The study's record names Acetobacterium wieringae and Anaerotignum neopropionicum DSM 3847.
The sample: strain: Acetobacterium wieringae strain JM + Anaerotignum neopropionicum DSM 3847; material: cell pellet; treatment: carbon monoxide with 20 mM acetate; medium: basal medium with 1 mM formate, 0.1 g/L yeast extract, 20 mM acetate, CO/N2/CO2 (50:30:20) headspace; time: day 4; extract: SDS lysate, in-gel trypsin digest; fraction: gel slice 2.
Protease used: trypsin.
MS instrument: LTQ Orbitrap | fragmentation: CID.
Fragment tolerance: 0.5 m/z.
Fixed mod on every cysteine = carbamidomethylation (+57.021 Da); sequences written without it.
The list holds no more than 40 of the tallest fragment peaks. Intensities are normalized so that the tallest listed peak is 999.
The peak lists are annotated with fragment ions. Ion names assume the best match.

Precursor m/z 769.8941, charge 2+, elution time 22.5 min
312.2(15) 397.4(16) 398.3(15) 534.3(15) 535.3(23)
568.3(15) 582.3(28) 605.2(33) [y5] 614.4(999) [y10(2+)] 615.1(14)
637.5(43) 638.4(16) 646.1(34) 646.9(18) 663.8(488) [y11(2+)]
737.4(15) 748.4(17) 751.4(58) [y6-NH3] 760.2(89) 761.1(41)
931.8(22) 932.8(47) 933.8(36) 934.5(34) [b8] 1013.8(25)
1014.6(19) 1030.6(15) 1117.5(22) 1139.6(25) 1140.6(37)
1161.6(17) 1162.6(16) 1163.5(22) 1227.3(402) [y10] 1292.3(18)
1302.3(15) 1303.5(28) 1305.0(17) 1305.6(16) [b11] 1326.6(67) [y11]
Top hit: VIVPQM[Oxidation]SYEEISK
Estimated probability: 90%
Other contenders: n/a
Modifications: oxidation on M6
Theoretical neutral mass: 1537.7698 Da
Bond coverage: 4 of 12
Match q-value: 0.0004
Precursor neutral mass: 1537.774 Da
Order not shown by the fragments: V1-I2, P4-Y8, E9-I11, S12-K13